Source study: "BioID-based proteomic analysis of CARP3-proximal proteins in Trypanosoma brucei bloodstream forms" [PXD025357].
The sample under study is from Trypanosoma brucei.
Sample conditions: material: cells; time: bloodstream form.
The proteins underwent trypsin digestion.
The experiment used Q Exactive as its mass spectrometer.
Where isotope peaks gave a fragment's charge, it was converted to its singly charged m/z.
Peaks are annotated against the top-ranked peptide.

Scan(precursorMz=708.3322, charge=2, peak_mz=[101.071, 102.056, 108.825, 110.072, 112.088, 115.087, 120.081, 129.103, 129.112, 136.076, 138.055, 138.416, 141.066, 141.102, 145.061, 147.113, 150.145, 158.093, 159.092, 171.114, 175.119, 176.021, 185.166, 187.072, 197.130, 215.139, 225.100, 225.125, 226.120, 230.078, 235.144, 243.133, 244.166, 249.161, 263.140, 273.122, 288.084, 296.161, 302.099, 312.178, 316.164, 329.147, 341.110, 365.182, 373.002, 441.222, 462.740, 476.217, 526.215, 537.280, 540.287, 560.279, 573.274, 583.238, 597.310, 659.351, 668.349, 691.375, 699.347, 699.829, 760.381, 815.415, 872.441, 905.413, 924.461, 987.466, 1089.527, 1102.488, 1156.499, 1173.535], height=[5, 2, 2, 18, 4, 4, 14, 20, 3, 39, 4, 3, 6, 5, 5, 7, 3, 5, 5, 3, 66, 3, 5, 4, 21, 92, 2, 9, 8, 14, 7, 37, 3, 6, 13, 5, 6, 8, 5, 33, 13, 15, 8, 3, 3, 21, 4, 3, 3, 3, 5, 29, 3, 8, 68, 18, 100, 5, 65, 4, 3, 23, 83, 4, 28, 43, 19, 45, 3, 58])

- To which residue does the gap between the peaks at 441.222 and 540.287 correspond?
  The spacing of 99.065 matches valine (V), whose residue mass is 99.068.

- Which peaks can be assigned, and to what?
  {"175.119": "y1 +R", "312.178": "y2 +H", "441.222": "y3 +E", "540.287": "y4 +V", "597.310": "y5 +G", "668.349": "y6 +A", "815.415": "y7 +F", "872.441": "y8 +G", "987.466": "y9 +D", "1102.488": "y10 +D", "1173.535": "y11 +A", "243.133": "b2 +EL", "158.093": "y1-NH3", "1156.499": "y11-NH3", "225.125": "b2-H2O", "296.161": "b3-H2O", "526.215": "b5-H2O", "583.238": "b6-H2O", "102.056": "a1", "215.139": "a2", "187.072": "int. AD", "288.084": "int. DDG", "302.099": "int. ADD", "110.072": "immonium H", "112.088": "immonium R-NH3", "120.081": "immonium F", "129.112": "immonium R"}

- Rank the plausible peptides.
  ELADDGFAGVEHR
Probability: 99%

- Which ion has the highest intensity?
  It is y6 at m/z 668.349: the last 6 residues (AGVEHR), charge 1+.